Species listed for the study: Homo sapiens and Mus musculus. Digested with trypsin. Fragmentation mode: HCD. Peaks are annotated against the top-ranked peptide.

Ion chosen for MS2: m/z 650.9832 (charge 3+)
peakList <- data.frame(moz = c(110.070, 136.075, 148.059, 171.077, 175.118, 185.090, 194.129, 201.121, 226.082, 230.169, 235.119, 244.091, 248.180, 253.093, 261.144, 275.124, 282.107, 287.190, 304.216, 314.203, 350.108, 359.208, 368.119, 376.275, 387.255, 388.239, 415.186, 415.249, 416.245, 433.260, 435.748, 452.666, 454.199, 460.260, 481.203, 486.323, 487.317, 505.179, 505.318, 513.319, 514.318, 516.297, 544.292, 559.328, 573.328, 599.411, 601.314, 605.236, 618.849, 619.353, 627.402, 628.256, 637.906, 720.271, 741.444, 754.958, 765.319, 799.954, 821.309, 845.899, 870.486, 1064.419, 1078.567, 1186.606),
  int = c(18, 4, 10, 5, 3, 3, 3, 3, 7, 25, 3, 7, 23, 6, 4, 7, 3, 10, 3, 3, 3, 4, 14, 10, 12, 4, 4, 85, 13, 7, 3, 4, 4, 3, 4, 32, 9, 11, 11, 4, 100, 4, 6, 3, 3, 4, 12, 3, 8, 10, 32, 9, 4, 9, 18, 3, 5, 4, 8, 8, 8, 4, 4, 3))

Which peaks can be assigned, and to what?
148.059 = y(1), 261.144 = y(2), 628.256 = y(5), 765.319 = y(6), 287.190 = b(1), 415.249 = b(2), 514.318 = b(3), 627.402 = b(4), 741.444 = b(5), 870.486 = b(6), 845.899 = b(13)(2+), 1064.419 = y(9)-17, 387.255 = a(2), 486.323 = a(3), 599.411 = a(4), 226.082 = internal-NE-18, 244.091 = internal-NE, 253.093 = internal-HD, 275.124 = internal-HH, 368.119 = internal-HDD, 481.203 = internal-HDDL, 505.179 = internal-HHDD, 110.070 = immonium H, 230.169 = intact tag

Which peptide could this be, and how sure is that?
(+229.16)-GQVINETSQHHDDLE [firm, 99%]

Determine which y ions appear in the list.
y1, y2, y5 and y6.

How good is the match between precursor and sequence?
Since the calculated m/z is 650.9833, the error works out to -0.2 ppm.

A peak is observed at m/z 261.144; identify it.
For m/z 261.144, the assignment is y(2): the last 2 residues (LE), charge 1+.

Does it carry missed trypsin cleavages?
It has none.